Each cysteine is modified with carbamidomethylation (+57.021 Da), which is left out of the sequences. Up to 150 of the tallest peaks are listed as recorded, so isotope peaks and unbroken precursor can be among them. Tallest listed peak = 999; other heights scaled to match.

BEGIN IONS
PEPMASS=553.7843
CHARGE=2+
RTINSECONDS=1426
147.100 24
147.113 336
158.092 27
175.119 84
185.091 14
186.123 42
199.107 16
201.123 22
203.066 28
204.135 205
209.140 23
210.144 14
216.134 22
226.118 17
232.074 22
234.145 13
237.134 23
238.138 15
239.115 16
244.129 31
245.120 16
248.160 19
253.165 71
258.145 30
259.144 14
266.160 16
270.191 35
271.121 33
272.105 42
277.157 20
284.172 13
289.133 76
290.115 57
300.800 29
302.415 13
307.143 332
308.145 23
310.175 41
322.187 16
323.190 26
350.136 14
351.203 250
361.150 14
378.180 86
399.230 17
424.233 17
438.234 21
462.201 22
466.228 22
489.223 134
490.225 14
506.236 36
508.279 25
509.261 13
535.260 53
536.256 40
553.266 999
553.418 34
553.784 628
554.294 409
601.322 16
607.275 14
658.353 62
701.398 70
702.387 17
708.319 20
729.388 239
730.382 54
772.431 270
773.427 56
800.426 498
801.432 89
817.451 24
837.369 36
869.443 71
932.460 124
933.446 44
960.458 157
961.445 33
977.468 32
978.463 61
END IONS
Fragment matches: 147.113 y1, 232.074 int AC, 253.165 b2-NH3, 270.191 b2, 289.133 y2-H2O, 290.115 y2-NH3, 307.143 y2, 308.145 y2 isotope, 361.150 y3-NH3, 378.180 y3, 399.230 b3, 506.236 y5, 553.784 parent^2+, 601.322 b5, 607.275 y6, 658.353 b6, 708.319 y7, 729.388 b7, 772.431 a8, 773.427 a8 isotope, 800.426 b8, 801.432 b8 isotope, 837.369 y8, 932.460 a9, 960.458 b9
Shortlist:
#1 LRETTGAACK - 99%
Modified residues: only the fixed ones; Calculated mass: 1105.5550 Da; Explained intensity: 49%; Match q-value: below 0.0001

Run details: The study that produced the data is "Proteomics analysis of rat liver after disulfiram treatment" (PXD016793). Sample organism: Rattus norvegicus. Sample conditions: strain: Sprague-Dawley; material: liver; treatment: disulfiram; dose: 100 mg/kg body weight; medium: standard diet; time: 12 weeks. The digestion used trypsin. MS instrument: Q Exactive | fragmentation: HCD.